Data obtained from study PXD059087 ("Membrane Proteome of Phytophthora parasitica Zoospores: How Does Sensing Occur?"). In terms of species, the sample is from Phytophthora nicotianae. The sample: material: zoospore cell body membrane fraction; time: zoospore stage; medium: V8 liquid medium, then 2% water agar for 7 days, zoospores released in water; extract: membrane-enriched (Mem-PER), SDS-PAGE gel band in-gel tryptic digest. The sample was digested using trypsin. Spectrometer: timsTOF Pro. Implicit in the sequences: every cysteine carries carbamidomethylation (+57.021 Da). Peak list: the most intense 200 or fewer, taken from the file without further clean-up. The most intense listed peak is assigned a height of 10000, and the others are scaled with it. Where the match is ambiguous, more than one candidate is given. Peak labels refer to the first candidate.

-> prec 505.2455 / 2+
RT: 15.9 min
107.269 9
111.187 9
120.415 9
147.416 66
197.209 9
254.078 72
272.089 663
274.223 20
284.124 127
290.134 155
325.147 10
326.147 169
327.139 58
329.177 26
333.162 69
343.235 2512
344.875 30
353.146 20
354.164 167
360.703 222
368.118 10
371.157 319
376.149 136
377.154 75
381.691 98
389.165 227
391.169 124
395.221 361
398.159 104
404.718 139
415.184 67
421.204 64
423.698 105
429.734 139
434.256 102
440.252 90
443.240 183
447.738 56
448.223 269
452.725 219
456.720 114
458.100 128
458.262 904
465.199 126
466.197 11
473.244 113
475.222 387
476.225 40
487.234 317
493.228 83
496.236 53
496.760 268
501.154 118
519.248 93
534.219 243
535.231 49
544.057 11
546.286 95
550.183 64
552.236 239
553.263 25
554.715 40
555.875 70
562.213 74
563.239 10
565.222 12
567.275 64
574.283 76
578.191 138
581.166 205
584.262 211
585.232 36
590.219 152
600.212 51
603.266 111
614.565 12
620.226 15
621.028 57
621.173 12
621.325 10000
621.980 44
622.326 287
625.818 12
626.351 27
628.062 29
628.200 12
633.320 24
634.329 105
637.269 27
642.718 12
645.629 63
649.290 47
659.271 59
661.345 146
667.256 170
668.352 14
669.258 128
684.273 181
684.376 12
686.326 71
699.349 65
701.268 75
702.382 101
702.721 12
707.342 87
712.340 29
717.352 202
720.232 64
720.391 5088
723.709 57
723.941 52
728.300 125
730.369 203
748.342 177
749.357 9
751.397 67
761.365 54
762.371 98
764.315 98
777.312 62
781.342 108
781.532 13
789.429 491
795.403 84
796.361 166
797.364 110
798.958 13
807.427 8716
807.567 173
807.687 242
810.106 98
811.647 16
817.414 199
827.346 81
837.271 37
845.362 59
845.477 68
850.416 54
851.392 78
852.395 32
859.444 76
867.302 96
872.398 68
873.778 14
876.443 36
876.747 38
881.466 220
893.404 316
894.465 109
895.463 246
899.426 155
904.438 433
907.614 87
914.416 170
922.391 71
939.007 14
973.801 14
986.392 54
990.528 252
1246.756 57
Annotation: 272.089 b3-H2O+, 343.235 y3+, 360.703 y6++, 371.157 b4-H2O+, 376.149 internal-YDP, 377.154 internal-YDP iso1, 389.165 b4+, 440.252 y4-H2O+, 447.738 y8++, 458.262 y4+, 465.199 internal-SVYD, 475.222 internal-VYDP, 476.225 internal-VYDP iso1, 496.236 p-H2O++, 534.219 b5-H2O+, 552.236 b5+, 621.325 y5+, 622.326 y5+ iso1, 667.256 b6+, 702.382 y6-H2O+, 720.391 y6+, 764.315 b7+, 789.429 y7-H2O+, 807.427 y7+, 845.362 b8-H2O+, 876.443 y8-H2O+, 894.465 y8+
Peptide: DSSVYDPVK (99%)
Elemental formula: C44H68N10O17 | Theoretical neutral mass: 1008.4764 Da | Precursor mass error: +0.1 ppm | Order not shown by the fragments: V8-K9